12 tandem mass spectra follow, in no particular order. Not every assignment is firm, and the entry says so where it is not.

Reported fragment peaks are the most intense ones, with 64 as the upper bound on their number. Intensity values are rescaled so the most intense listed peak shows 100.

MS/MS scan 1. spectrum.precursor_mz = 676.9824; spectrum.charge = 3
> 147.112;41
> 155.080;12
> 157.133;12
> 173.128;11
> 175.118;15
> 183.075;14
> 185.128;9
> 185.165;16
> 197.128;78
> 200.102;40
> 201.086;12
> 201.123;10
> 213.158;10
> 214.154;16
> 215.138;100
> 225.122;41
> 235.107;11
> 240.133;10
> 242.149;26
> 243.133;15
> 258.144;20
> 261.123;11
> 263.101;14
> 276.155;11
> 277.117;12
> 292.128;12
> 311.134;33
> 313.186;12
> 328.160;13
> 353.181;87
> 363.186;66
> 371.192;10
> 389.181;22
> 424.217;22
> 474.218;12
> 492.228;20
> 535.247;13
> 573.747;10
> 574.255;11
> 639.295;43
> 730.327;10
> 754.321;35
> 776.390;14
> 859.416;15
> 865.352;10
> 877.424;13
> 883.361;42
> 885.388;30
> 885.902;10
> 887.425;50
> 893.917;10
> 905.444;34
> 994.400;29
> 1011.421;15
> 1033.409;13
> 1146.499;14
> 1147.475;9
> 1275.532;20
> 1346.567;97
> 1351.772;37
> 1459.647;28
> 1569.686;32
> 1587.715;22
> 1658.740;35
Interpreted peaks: y1 +K (147.112), y2 +E (276.155), y3 +S (363.186), y4 +E (492.228), y5 +F (639.295), y6 +D (754.321), y8 +QE[+21.9819] (1033.409), y9 +L (1146.499), y9++ (573.747), y10 +E (1275.532), y11 +A (1346.567), y12 +I (1459.647), y12++ (730.327), y13 +Q (1587.715), y14 +A (1658.740), y15++ +Q (893.917), b2 +EL (243.133), b3 +Q (371.192), y2-H2O (258.144), y4-H2O (474.218), y13-H2O (1569.686), y15-NH3++ (885.388), b2-H2O (225.122), b3-H2O (353.181), b4-H2O (424.217), a2 (215.138), internal-IA-CO (157.133), internal-AE-H2O (183.075), internal-IA (185.128), internal-QA (200.102), internal-AE (201.086), internal-LQ-CO (214.154), internal-DF-CO (235.107), internal-LQ (242.149), internal-DF (263.101), internal-FE (277.117), internal-LQA (313.186), internal-QAQ (328.160)
What it could be:
1. ELQAQIAELQEDFESEK + a sodium ion in place of a proton (+21.982 Da) (site open): 90%

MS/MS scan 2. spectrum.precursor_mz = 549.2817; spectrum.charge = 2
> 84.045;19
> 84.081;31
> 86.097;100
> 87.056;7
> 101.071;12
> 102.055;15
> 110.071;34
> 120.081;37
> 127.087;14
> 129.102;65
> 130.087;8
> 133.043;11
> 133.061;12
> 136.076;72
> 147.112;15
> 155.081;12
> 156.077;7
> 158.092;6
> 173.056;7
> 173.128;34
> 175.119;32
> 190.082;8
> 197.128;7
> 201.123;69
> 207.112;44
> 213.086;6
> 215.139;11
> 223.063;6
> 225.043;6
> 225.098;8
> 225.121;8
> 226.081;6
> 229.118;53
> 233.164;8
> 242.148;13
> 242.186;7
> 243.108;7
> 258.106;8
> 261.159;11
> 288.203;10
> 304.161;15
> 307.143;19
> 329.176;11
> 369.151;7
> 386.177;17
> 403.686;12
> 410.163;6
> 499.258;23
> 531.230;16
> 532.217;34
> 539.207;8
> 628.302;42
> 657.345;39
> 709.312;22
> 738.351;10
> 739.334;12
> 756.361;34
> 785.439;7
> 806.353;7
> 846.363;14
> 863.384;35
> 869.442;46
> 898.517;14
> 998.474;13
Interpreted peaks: y1 +R (175.119), y3 +ND[-18.0106] (386.177), y4 +L (499.258), y5 +E (628.302), y6 +Q (756.361), y7 +L (869.442), b2 +VE (229.118), y1-NH3 (158.092), y3-NH3 (369.151), y6-H2O (738.351), y6-NH3 (739.334), a2 (201.123), imm(E-H2O) (84.045), imm(L/I) (86.097), imm(N) (87.056), imm(Q) (101.071), imm(E) (102.055)
What it could be:
1. VELQELND[-18.0106]R: 90%
Calculated mass: 1096.5513 Da | Error: -2.2 ppm

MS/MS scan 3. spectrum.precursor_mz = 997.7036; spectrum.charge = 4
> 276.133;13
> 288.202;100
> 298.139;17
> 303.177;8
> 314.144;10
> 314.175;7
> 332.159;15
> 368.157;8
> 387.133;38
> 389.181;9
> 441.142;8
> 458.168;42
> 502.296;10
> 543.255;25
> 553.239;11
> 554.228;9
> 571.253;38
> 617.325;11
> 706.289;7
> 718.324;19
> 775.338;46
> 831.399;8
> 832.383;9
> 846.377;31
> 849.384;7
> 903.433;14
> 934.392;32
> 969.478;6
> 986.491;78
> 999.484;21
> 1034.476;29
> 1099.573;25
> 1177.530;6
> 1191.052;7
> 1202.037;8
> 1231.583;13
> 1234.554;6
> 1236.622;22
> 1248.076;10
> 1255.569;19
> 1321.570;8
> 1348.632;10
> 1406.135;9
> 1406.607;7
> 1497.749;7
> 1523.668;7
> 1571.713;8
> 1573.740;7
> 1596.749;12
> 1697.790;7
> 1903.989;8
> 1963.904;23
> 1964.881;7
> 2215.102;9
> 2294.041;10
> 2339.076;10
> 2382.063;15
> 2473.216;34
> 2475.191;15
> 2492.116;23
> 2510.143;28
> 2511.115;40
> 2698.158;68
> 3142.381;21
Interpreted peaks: y2 +IR (288.202), y4 +VD (502.296), y5 +D (617.325), y6++ +C[+57.0215] (389.181), y11 (1348.632), y13 +TF (1596.749), y14 +T (1697.790), y16 +HE (1963.904), y19 +C[+57.0215]GI (2294.041), y20++ +S (1191.052), y21 +E (2510.143), y21++ (1255.569), y23 +GM (2698.158), y24++ +L (1406.135), y27 +PSF (3142.381), y27++ (1571.713), b3 +C[+57.0215]PE (387.133), b4 +A (458.168), b5 +L (571.253), b6 +F (718.324), b7 +Q (846.377), b10 +PSF (1177.530), y8-H2O (1034.476), y21-H2O (2492.116), b5-H2O (553.239), a5 (543.255), internal-FQ (276.133), internal-PEA (298.139), internal-PSF (332.159), internal-HET (368.157)
What it could be:
1. C[+57.0215]PEALFQPSFLGMESC[+57.0215]GIHETTFNS[-18.0106]IM[+15.9949]KC[+57.0215]DVDIR: 40%
2. C[+57.0215]PEALFQPSFLGMESC[+57.0215]GIHETTFNSIM[+15.9949]KC[+57.0215]D[-18.0106]VDIR: 35%
3. C[+57.0215]PEALFQPSFLGMESC[+57.0215]GIHETT[-18.0106]FNSIM[+15.9949]KC[+57.0215]DVDIR: 5%
These differ only in where the modification sits.

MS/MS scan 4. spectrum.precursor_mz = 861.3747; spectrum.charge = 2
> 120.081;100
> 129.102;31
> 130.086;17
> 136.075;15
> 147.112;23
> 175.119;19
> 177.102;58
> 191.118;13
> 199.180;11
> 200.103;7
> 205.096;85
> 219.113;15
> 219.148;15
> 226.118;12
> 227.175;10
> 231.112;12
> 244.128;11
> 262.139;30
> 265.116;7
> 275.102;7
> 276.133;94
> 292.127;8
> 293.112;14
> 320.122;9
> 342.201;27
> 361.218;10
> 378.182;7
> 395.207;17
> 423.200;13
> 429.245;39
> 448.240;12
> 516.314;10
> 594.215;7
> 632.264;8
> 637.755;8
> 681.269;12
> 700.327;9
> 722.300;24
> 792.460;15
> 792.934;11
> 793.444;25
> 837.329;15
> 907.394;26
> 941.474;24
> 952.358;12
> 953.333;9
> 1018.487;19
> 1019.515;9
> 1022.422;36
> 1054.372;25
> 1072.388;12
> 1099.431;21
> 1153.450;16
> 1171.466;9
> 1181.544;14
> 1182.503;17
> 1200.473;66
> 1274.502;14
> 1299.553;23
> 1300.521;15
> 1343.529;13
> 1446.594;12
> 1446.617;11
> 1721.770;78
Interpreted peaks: y1 +K (147.112), y2 +D (262.139), y4 +SV (448.240), y6 +HD (700.327), y8 +D[+21.9819]D (952.358), y9 +F (1099.431), y10 +T (1200.473), y11 +V (1299.553), y12 +F (1446.617), b2 +GF (205.096), b3 +A (276.133), b4 +F (423.200), b8 (907.394), b9 +D (1022.422), b11 +HD (1274.502), b11++ (637.755), b12++ +S (681.269), y1-H2O (129.102), y1-NH3 (130.086), y2-H2O (244.128), b12-H2O (1343.529), a2 (177.102), a4 (395.207), internal-FA-CO (191.118), internal-FA (219.113), imm(F) (120.081)
What it could be:
1. GFAFVTFDDHDSVDK + a sodium ion in place of a proton (+21.982 Da) (site open): 90%

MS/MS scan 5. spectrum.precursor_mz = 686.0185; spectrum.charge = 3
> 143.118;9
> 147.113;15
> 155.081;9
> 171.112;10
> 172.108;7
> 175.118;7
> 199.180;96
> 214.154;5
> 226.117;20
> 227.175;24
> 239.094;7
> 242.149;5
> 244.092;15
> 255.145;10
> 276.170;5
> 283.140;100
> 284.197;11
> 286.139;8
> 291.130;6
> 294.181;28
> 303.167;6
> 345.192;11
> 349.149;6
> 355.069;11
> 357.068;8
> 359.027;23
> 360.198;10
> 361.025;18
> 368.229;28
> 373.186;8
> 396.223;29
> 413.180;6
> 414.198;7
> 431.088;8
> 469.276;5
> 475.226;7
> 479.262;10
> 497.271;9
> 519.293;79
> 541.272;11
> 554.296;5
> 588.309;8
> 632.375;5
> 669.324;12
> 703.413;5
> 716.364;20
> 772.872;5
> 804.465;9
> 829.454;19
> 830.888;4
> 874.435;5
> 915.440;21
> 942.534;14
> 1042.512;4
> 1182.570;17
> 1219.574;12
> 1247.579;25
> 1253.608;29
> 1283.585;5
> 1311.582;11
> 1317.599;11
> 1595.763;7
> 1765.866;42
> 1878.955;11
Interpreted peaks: y1 +K (147.113), y2 +F (294.181), y5 +PGA (519.293), y6 +L (632.375), y7 +A (703.413), y8 +T (804.465), y10 +SE[+21.9819] (1042.512), y13 +AGM[+15.9949] (1317.599), y15++ +QV (772.872), y18++ +GLD (915.440), b2 +II (227.175), b3 +G (284.197), y2-H2O (276.170), y12-CH4SO (1182.570), y13-CH4SO (1253.608), y16-CH4SO (1595.763), y18-CH4SO (1765.866), y19-CH4SO (1878.955), a2 (199.180), internal-PGA (226.117), internal-GLD (286.139), internal-PGAF (373.186), internal-GLDQ (414.198)
What it could be:
1. IIGLDQVAGM[+15.9949]SETALPGAFK and a sodium ion in place of a proton (+21.982 Da), position not fixed by the fragments: 90%

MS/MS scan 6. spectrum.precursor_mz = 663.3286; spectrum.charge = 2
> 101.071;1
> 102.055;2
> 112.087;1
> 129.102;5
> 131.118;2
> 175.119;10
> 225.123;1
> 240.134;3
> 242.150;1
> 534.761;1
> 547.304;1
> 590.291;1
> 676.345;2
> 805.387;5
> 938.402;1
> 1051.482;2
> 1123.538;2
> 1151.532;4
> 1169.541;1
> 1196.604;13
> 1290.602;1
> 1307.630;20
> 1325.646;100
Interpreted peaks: y1 +R (175.119), y4 +MLQ (547.304), y5 +E (676.345), y8++ +LQE[+21.9819] (534.761), y9 +K (1196.604), b9 (1151.532), y7-NH3 (938.402), y8-NH3 (1051.482), y9-NH3++ (590.291), b2-H2O (240.134), a1 (102.055), a9 (1123.538), precursor (1325.646), imm(Q) (101.071), imm(R-NH3) (112.087)
What it could be:
1. EKLQEEMLQR with a sodium ion in place of a proton (+21.982 Da); the site is not settled: 90%

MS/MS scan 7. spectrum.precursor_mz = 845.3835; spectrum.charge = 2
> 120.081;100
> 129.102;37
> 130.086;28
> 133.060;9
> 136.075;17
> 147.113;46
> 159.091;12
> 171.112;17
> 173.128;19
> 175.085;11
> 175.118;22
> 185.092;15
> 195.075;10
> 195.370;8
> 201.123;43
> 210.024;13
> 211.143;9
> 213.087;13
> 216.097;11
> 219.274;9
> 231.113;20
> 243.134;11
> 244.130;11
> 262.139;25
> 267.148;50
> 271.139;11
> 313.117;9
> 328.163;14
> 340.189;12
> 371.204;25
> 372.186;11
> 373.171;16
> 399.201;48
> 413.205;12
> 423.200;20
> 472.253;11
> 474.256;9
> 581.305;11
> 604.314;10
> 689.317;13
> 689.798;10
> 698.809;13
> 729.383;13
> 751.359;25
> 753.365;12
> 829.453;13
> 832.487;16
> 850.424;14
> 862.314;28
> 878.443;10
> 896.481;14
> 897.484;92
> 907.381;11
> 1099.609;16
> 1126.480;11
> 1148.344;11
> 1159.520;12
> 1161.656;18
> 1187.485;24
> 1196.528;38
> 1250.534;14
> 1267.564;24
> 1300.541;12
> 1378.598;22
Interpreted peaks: y1 +K (147.113), y2 +D (262.139), y6 (751.359), y7 +V (850.424), y10 +AC[+57.0215]D (1196.528), y11 +A (1267.564), b3 +FFQ (423.200), b10 (1187.485), b11 +L (1300.541), y1-H2O (129.102), y1-NH3 (130.086), y2-H2O (244.130), y3-H2O (372.186), y3-NH3 (373.171), y11-NH3 (1250.534), y12-NH3 (1378.598), y12-H2O++ (689.317), y12-NH3++ (689.798), a2 (267.148), internal-QAA (271.139), imm(F) (120.081)
What it could be:
1. FFQAAC[+57.0215]DVPELQDK with a sodium ion in place of a proton (+21.982 Da); the site is not settled: 90%

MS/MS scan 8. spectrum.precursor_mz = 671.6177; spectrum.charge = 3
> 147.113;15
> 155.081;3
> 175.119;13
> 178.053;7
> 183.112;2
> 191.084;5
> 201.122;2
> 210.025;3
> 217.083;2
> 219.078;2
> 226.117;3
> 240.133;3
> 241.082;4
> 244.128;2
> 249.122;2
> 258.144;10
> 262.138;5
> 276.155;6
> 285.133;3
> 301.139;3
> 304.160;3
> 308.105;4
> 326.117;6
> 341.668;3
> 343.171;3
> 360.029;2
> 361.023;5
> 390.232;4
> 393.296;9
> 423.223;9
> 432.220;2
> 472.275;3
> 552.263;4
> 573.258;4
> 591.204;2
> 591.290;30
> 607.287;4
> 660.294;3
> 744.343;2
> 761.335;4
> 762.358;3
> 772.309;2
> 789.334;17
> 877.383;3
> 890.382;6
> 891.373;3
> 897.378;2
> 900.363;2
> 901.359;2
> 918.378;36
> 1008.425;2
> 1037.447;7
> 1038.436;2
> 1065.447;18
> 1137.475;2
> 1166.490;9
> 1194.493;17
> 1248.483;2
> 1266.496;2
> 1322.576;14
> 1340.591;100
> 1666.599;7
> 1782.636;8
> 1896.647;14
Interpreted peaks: y1 +K (147.113), y2 +D (262.138), y3 +K (390.232), y6 +EQD (762.358), y7 +D (877.383), y8 +M (1008.425), y9 +E (1137.475), y10 +E (1266.496), y14++ (897.378), b2 +M[+15.9949]A (219.078), y2-H2O (244.128), y6-H2O (744.343), b2-CH4SO (155.081), a2 (191.084)
What it could be:
1. M[+15.9949]ADFHKEEMDEQDKDK picked at isotope +1: 90%
Calculated mass: 2010.8299 Da

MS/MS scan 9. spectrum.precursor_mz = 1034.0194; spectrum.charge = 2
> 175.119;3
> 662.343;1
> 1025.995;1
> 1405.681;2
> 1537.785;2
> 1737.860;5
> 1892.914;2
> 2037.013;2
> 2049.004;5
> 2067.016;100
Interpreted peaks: y1 +R (175.119), y6 (662.343), y13 (1537.785), y15 +AE (1737.860), b12 (1405.681), b17 (1892.914), precursor (2067.016)
What it could be:
1. SLEAEILQLQEELASSER, carrying a sodium ion in place of a proton (+21.982 Da) at an undetermined site: 40%

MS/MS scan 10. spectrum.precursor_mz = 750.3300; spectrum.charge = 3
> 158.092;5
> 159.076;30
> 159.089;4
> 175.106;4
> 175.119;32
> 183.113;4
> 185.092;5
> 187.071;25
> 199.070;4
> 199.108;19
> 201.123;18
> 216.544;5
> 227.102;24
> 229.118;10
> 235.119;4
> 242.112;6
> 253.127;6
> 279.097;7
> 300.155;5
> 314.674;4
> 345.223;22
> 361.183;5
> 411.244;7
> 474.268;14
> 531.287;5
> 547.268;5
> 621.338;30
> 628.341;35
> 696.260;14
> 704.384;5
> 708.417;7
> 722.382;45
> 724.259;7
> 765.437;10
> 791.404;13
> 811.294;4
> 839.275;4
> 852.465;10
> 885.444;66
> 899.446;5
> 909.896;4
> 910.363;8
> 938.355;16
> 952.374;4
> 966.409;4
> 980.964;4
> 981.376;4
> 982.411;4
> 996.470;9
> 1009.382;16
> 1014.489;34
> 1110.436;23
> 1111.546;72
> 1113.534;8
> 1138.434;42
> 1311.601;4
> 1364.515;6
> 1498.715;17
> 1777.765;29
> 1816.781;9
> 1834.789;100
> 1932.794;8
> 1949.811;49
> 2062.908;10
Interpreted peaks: y1 +R (175.119), y3 +GL (345.223), y4 +E (474.268), y5 +F (621.338), y6 +T (722.382), y7 +Y (885.444), y8 +E (1014.489), y9 +P (1111.546), y11 +AE (1311.601), y15 (1777.765), y16 +G (1834.789), y17 +D (1949.811), y18 +L (2062.908), b2 +DA (187.071), b3 +L (300.155), b9 (938.355), b10 +A (1009.382), b11 +E (1138.434), b13 +PE (1364.515), y1-NH3 (158.092), y6-H2O (704.384), y8-H2O (996.470), y9-H2O++ (547.268), y16-H2O (1816.781), y17-NH3 (1932.794), y17-H2O++ (966.409), a2 (159.076), a9 (910.363), a11 (1110.436), internal-PS (185.092), internal-EP-CO (199.108), internal-LD-CO (201.123), internal-EP (227.102), internal-LD (229.118), internal-GPS (242.112)
What it could be:
1. DALDGPSMEAEPEYTFEGLR + a sodium ion in place of a proton (+21.982 Da) (site open): 90%

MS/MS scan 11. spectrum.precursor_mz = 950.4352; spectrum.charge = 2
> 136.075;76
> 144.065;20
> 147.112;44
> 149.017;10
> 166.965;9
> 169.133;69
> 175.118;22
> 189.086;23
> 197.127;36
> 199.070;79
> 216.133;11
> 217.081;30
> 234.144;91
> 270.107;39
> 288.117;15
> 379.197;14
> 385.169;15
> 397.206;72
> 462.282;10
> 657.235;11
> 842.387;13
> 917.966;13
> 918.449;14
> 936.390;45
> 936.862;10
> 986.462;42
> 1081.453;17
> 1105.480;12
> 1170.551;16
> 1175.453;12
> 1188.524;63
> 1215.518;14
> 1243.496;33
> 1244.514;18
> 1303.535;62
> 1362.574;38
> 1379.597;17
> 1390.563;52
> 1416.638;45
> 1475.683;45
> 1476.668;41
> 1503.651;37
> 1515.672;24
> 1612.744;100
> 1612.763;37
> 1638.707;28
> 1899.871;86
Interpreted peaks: y1 +K (147.112), y2 +S (234.144), y3 +Y (397.206), y10 (1188.524), y11 +D (1303.535), y12 +L (1416.638), y13 +V (1515.672), y14 +P (1612.744), y15++ +A (842.387), b2 +DT (217.081), b3 +A (288.117), b4 +P (385.169), b9 (936.390), b12 +GSY (1243.496), b13 +F (1390.563), b14 +I (1503.651), y2-H2O (216.133), y3-H2O (379.197), b2-H2O (199.070), b3-H2O (270.107), a2 (189.086), a13 (1362.574), internal-PV-CO (169.133), internal-PV (197.127), imm(Y) (136.075)
What it could be:
1. DTAPVLDSDGSYFIYSK and a sodium ion in place of a proton (+21.982 Da), position not fixed by the fragments: 90%

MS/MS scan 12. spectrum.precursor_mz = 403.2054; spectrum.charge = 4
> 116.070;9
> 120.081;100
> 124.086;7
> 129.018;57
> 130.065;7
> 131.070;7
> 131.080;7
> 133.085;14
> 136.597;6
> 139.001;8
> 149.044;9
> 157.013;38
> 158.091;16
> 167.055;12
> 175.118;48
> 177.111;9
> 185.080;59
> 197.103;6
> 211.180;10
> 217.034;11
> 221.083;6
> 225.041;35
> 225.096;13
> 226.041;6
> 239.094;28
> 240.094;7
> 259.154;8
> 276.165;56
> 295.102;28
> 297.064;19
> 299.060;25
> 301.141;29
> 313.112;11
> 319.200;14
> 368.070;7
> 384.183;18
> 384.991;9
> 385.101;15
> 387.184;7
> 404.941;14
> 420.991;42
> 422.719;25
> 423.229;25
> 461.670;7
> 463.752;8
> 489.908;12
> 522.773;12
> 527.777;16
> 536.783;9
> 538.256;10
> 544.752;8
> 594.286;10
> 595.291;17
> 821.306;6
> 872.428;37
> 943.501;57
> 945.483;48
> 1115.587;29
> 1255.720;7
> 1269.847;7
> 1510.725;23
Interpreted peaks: y1 +R (175.118), y2 +T (276.165), y3 +F (423.229), y4 +D (538.256), y5 +G (595.291), y13 (1510.725), b10++ (536.783), b11++ +D (594.286), y1-NH3 (158.091), b10-H2O++ (527.777), imm(F) (120.081)
What it could be:
1. VIKDFMIQ[-17.0265]GGDFTR: 30%

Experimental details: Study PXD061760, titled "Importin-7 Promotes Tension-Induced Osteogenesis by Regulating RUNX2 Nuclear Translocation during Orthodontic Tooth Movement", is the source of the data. The sample originates from Rattus norvegicus. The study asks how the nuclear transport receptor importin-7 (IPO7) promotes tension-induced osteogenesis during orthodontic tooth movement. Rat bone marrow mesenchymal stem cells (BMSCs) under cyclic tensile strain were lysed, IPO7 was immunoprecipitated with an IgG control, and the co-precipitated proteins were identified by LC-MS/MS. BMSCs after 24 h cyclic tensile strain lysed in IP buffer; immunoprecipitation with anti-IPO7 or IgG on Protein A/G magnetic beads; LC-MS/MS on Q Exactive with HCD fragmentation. Proteolysis: trypsin. Measured on Q Exactive. Fragment m/z values are singly charged equivalents where a charge could be assigned, and as recorded otherwise.